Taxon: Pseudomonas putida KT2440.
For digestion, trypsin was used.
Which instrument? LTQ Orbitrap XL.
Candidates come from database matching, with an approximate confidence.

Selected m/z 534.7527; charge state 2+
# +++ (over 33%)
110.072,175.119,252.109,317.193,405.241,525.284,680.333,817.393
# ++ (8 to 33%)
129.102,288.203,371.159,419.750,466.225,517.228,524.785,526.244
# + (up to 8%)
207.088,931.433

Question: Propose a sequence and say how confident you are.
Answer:
* HNHFTDAAR: 0.99

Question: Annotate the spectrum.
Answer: 110.072: immonium H | 175.119: y1 | 252.109: b2 | 317.193: y3 | 371.159: b3-H2O | 466.225: y8++ | 526.244: prec-NH3++ | 680.333: y6 | 817.393: y7 | 931.433: y8

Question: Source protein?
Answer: Dipeptidase (PP_0203, Q88RC9), residues 394 to 402.

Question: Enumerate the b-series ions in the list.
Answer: b2.